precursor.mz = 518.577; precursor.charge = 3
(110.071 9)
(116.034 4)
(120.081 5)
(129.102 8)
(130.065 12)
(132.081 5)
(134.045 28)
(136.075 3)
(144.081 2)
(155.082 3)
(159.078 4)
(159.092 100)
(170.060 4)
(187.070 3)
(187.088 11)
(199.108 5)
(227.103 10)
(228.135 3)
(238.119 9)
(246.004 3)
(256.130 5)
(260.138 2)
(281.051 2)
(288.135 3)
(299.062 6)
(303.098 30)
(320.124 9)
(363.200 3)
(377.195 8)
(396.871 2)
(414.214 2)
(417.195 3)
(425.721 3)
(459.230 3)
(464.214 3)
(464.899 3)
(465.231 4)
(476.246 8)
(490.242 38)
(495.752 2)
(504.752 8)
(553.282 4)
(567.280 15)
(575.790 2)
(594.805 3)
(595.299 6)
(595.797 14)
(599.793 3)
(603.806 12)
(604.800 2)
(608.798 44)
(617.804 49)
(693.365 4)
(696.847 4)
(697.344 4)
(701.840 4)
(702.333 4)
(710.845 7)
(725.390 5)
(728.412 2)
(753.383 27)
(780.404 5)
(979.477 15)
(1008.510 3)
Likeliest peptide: RMEKAHPEPGTWD
Certainty: 99%
PTMs: none
Elemental formula: C67H100N20O21S
Explained intensity: 67%
Bonds covered: 7 of 12
From protein: Sulfotransferase 1A3 (SULT1A3, P0DMM9)
Observed mass: 1552.709 Da
Order taken from the database: R1-E3, K4-H6, P9-G10
Ions assigned:
110.071  imm H
116.034  y1-H2O
134.045  y1
155.082  PG internal
159.078  GT internal
159.092  imm W
199.108  PE-CO internal
227.103  PE internal
238.119  PGT-H2O internal
256.130  PGT internal
260.138  TW-CO internal
288.135  TW internal
320.124  y2
377.195  b6^2+
417.195  b3
425.721  b7^2+
490.242  b8^2+
567.280  b10^2+
608.798  b11-H2O^2+
617.804  b11^2+
701.840  b12-H2O^2+
702.333  b12-NH3^2+
710.845  b12^2+
725.390  a6
753.383  b6
979.477  b8

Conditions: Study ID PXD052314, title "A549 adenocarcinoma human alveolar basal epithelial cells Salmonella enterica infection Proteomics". The study's record names Escherichia coli and Homo sapiens. Recorded for this sample: strain: A549; material: cells. The peptides were analyzed without enzymatic digestion. Instrument used: Orbitrap Exploris 480. Fragmentation used: HCD.